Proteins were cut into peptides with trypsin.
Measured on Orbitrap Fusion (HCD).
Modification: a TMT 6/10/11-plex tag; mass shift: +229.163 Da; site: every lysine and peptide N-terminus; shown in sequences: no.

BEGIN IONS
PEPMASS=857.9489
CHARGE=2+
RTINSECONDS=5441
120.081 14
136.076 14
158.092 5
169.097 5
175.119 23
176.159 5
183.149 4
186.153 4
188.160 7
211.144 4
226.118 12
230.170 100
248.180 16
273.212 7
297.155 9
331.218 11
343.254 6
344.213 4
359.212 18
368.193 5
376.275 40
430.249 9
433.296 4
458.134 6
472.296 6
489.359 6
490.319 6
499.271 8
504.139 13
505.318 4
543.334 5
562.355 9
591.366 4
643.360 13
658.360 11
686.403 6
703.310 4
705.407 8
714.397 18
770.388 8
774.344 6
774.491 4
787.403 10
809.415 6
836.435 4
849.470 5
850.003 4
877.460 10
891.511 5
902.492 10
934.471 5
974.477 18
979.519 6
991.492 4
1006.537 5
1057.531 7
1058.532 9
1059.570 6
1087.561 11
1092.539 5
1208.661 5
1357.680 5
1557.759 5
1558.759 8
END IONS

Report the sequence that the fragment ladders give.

Converting the precursor at m/z 857.9489 (2+) to neutral mass gives 1713.883 Da.

Reading from the N-terminal end, the b series starts at a proton (1.007):
b1 359.212: +358.205 = E with the terminal +229.16
b2 430.249: +71.037 = A
b3 543.334: +113.085 = L/I
b4 658.360: +115.026 = D
b5 787.403: +129.043 = E
b6 934.471: +147.068 = F
b7 991.492: +57.021 = G
b8 1092.539: +101.047 = T
Remaining mass between the last b ion and MH+ - H2O: 604.34 = an unread stretch

That gives EALDEFGT(604.34 Da); these steps do not settle the rest. Each L may be isoleucine.

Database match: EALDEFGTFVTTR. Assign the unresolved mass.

The gap of 604.34 is FVTTR, calculated 604.333.
Whole peptide: calculated 1713.878 Da, measured 1713.883.

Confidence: 99%
Labelled peaks: 230.17 intact tag; 175.12 y1; 359.21 b1; 120.08 immonium F; 658.36 b4; 331.22 a1; 787.40 b5; 430.25 b2; 1057.53 y9; 158.09 y1-NH3; 1092.54 b8; 543.33 b3; 934.47 b6; 991.49 b7